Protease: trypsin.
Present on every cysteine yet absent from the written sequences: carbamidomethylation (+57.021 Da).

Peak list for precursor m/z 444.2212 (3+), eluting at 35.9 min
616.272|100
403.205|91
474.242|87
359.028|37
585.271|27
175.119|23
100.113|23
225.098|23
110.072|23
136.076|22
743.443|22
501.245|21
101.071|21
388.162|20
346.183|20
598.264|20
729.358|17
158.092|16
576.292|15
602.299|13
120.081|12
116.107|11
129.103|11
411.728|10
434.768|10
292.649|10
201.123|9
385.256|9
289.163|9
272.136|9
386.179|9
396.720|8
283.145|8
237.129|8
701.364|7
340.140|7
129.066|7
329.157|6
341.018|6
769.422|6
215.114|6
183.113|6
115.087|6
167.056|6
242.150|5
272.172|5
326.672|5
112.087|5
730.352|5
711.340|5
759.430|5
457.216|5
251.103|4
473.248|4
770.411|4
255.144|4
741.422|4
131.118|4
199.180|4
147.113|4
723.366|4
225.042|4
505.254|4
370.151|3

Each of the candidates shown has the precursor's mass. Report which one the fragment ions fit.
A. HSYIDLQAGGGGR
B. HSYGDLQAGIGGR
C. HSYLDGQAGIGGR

Candidate A. Counting the matched b and y ions gives 11 for A, 4 for B and 6 for C.

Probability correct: 99%
Peak assignments:
* 101.071 = Imm-Q
* 110.072 = Imm-H
* 112.087 = Imm-R-NH3
* 129.066 = int(AG)
* 136.076 = Imm-Y
* 158.092 = y1-NH3
* 175.119 = y1
* 215.114 = y2-NH3
* 225.098 = b2
* 242.150 = int(LQ)
* 251.103 = int(SY)
* 272.136 = y3-NH3
* 289.163 = y3
* 329.157 = y4-NH3
* 346.183 = y4
* 370.151 = b3-H2O
* 386.179 = y5-NH3
* 388.162 = b3
* 403.205 = y5
* 457.216 = y6-NH3
* 473.248 = a4
* 474.242 = y6
* 501.245 = b4
* 585.271 = y7-NH3
* 598.264 = b5-H2O
* 602.299 = y7
* 616.272 = b5
* 701.364 = a6
* 711.340 = b6-H2O
* 729.358 = b6